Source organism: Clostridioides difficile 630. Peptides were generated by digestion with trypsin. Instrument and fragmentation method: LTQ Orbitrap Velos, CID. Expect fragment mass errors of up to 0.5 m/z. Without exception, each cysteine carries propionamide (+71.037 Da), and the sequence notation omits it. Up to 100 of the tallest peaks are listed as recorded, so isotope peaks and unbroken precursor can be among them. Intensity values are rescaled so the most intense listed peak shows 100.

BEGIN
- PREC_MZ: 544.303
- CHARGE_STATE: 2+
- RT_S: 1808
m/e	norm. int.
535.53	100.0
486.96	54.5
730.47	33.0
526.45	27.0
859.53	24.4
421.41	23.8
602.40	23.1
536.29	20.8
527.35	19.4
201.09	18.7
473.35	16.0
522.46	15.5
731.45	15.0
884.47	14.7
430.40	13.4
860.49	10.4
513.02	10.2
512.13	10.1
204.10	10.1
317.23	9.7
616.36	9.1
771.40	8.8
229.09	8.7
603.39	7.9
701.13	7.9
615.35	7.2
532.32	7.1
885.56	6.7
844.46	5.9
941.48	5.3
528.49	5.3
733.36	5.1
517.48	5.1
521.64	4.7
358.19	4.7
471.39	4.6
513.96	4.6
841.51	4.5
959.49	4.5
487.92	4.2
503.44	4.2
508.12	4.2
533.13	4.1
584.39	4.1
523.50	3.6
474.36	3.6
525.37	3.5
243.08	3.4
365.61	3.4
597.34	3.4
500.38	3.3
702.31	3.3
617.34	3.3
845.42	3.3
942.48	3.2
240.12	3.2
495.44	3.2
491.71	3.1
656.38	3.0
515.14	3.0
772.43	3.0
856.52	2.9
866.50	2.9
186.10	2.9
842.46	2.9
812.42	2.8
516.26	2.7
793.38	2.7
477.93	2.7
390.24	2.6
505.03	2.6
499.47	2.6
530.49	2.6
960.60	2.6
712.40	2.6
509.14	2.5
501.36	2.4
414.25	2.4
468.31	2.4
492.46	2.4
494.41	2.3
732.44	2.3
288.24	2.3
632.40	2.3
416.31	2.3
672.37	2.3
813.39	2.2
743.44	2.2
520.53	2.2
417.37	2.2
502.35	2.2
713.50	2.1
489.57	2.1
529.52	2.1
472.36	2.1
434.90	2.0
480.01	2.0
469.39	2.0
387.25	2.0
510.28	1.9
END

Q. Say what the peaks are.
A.
y2 204.10
y3 317.23
y4 416.31
y5 473.35
y6 602.40
y7 730.47
y8 859.53
y8²⁺ 430.40
y9²⁺ 486.96
b2 229.09
b3 358.19
b5 615.35
b6 672.37
b7 771.40
b8 884.47
b9 941.48
y2-H2O 186.10
y6-H2O 584.39
y7-H2O 712.40
y8-H2O 841.51
y8-H2O²⁺ 421.41
b4-H2O 468.31
b5-H2O 597.34
b8-H2O 866.50
a2 201.09
precursor-H2O²⁺ 535.53
y5 isotope 474.36
y6 isotope 603.39
y7 isotope 731.45
b7 isotope 772.43
y8 isotope 860.49
b8 isotope 885.56
b9 isotope 942.48

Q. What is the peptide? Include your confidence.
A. DLEKEGVIGK (99%)

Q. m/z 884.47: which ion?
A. The identity of the m/z 884.47 peak is b8: the first 8 residues (DLEKEGVI), charge 1+.

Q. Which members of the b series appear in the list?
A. b2, b3, b5, b6, b7, b8 and b9.

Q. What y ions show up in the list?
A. y2, y3, y4, y5, y6, y7, y8 and y9.